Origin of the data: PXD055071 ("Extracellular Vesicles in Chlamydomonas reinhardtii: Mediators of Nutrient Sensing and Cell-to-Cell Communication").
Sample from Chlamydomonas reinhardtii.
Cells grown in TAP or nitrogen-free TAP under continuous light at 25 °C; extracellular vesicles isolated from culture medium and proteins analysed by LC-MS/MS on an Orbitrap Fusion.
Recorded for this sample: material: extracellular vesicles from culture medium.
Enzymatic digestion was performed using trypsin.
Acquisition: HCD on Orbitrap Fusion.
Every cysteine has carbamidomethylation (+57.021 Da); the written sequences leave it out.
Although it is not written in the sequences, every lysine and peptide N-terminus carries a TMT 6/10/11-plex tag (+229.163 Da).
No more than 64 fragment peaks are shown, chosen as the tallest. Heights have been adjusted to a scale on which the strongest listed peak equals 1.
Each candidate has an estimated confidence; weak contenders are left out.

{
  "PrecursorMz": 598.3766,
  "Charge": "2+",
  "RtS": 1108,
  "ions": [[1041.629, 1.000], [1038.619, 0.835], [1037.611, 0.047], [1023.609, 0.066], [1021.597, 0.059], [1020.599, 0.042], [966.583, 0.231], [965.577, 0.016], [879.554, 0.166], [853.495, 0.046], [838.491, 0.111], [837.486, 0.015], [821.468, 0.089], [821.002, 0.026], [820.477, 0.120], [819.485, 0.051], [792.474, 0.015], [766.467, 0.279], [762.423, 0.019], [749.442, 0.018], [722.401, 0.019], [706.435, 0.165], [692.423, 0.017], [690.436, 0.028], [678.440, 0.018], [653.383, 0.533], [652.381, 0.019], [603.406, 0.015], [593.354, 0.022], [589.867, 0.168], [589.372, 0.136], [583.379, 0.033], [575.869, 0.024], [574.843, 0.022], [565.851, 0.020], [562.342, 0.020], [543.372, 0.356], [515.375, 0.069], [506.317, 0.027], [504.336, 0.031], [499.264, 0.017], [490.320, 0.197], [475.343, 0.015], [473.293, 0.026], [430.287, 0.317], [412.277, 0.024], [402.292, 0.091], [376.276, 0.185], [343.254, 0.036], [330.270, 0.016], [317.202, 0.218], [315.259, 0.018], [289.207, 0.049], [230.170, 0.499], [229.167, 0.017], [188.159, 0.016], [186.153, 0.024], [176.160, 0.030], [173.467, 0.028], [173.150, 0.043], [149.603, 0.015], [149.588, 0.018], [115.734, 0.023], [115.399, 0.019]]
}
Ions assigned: 376.276 [y1 +K] | 504.336 [y3 +GA] | 603.406 [y4 +V] | 690.436 [y5 +S] | 853.495 [y6 +Y] | 343.254 [b1 +L] | 506.317 [b2 +Y] | 593.354 [b3 +S] | 692.423 [b4 +V] | 749.442 [b5 +G] | 820.477 [b6 +A] | 430.287 [y2-NH3] | 315.259 [a1] | 589.372 [parent-H2O++] | 589.867 [parent-NH3++] | 230.170 [intact tag]
Best candidate: LYSVGAK (confident, 98%)
Calculated monoisotopic mass: 1194.7378 Da
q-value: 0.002
Organism: Chlamydomonas reinhardtii
Order taken from the database: none